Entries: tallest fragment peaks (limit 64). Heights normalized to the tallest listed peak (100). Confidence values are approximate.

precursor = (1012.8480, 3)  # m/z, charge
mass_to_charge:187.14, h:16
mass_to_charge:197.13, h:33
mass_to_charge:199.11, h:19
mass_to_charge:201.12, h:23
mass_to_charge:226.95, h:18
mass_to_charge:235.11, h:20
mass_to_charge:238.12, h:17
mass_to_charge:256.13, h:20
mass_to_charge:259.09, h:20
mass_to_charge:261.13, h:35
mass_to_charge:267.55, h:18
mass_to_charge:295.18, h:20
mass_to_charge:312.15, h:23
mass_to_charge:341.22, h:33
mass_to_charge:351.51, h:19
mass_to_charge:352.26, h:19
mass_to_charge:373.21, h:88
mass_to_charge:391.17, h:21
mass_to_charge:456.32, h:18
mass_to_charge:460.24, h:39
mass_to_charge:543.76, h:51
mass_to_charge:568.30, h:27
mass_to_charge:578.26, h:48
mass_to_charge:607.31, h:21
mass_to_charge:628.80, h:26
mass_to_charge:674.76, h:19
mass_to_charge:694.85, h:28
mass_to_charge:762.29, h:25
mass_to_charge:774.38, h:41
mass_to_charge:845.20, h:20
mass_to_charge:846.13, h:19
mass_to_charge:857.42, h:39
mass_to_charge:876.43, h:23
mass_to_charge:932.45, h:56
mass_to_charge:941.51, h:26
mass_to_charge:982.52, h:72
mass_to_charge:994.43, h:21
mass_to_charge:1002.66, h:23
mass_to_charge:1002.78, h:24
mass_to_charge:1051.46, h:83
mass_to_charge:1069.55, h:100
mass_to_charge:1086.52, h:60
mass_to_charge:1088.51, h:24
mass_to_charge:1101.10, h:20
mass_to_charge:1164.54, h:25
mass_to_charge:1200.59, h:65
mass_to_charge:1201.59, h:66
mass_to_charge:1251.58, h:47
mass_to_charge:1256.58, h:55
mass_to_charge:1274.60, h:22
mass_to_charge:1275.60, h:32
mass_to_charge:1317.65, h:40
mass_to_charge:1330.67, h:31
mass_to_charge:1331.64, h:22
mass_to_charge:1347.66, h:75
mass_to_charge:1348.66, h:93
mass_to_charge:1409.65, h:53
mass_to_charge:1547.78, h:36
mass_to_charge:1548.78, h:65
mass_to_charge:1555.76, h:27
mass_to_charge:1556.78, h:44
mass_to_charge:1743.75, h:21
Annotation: 373.21 y3, 460.24 y4, 607.31 y5, 994.43 y8, 1051.46 y9, 1164.54 y10, 1251.58 y11, 1409.65 y13, 261.13 b2, 762.29 b6, 1330.67 b11, 197.13 b2-CH4SO, 1086.52 b9-H2O, 543.76 b9-H2O++, 1200.59 b10-NH3, 1201.59 b10-NH3 13C
Candidate: M(ox)LENEEIKTIILALGTSIGEEEFSPEK
Estimated confidence: good
PTMs: oxidation on M1
Molecular formula: C133H218N30O48S
Backbone bonds with an ion: 11 of 26
From protein: DNA gyrase subunit B (gyrB, Q8KAA3)
Taxon: Chlorobaculum tepidum
Residues the ladder does not order: M1-L2, E3-E6, I7-I11, L12-L14, G15-T16, P25-K27

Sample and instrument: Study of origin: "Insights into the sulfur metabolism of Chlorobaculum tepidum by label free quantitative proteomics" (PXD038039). The material is from Chlorobaculum tepidum TLS. The sample: material: whole cell lysate; time: 20 hours post incubation. Proteins were digested with trypsin. Fragmentation: HCD.